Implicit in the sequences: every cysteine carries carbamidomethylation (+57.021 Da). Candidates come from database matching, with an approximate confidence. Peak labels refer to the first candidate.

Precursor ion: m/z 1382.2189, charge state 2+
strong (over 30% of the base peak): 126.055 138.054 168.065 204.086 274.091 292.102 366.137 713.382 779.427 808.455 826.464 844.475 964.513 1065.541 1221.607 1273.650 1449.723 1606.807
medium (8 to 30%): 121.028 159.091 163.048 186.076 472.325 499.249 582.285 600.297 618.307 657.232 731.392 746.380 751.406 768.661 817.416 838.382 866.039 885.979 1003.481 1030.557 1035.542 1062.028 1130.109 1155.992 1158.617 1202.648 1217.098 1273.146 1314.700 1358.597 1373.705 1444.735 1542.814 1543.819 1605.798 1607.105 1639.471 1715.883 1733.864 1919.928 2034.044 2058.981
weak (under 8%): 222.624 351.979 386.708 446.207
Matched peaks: 159.091 is W immonium, 600.297 is b7-H2O, 618.307 is b7, 713.382 is b8-H2O, 731.392 is b8, 779.427 is y7, 826.464 is b9-H2O, 844.475 is b9, 964.513 is y9, 1030.557 is b10, 1035.542 is y10, 1130.109 is y21(2+), 1158.617 is b11, 1221.607 is y12, 1273.146 is b25(2+), 1273.650 is b25(2+) iso1, 1314.700 is b13, 1373.705 is parent-NH3(2+), 1449.723 is y14, 1542.814 is b15, 1543.819 is b15 iso1, 1605.798 is y16, 1733.864 is y17, 1919.928 is y18
Best candidate: TSTASGLLLWQGVEVGEAGQGKDFISL
Chance of being right: 0.90
Other contenders: -
Mods: none; Chemical formula: C123H195N31O41; Matched intensity: 40%; Bonds covered: 12 of 26; Protein match: Basement membrane-specific heparan sulfate proteoglycan core protein (HSPG2, P98160); Species: Homo sapiens; Observed mass: 2762.423 Da

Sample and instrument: Sample species: Homo sapiens. Recorded for this sample: material: urine. Acquired with HCD fragmentation.